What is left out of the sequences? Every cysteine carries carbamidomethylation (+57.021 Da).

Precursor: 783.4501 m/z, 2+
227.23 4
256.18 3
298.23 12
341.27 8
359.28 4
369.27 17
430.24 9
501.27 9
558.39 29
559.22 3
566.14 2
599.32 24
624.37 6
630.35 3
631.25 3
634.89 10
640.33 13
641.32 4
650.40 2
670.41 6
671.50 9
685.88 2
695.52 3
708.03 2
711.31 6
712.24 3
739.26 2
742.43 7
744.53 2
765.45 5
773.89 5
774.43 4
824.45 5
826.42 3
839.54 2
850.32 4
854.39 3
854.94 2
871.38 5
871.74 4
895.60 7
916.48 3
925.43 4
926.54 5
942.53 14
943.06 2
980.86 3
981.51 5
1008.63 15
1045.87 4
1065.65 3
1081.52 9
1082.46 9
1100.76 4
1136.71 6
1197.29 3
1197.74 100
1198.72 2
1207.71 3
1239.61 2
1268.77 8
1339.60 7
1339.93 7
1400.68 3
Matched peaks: 227.23 (b2), 298.23 (b3), 359.28 (y3), 369.27 (b4), 430.24 (y4), 501.27 (y5), 558.39 (y6), 559.22 (y6 13C), 599.32 (y13²⁺), 624.37 (b7), 634.89 (y14²⁺), 670.41 (y15²⁺), 671.50 (y7), 695.52 (b8), 742.43 (y8), 774.43 (prec-H2O²⁺), 824.45 (b9), 871.38 (y9), 895.60 (b10), 925.43 (y10-NH3), 942.53 (y10), 1008.63 (b11), 1065.65 (b12), 1100.76 (y12), 1136.71 (b13), 1197.74 (y13), 1198.72 (y13 13C), 1207.71 (b14), 1268.77 (y14), 1339.93 (y15)
Top candidate: LIAAPSAAEALGAALAR (confident, 99%)
Chemical formula: C69H120N20O21
Monoisotopic mass: 1564.8937 Da
Mass error: -5.1 ppm
Intensity explained: 71%
Bonds covered: 12 of 16
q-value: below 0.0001
Source protein: Uncharacterized protein (AB1Y20_018625, A0AB34JNS2)
Location: 164-180
Protein's organism: Prymnesium parvum
Measured neutral mass: 1564.886 Da
Order taken from the database: S6-A7, L15-R17

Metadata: Material from Prymnesium parvum was analysed. Sample details: strain: 12B1; material: lyophilized cell pellet; extract: tryptic peptides (urea/SDS lysate). Digest: trypsin. Instrument: Orbitrap Fusion (fragmentation by CID). The fragment scans are low resolution (about ±0.5 m/z).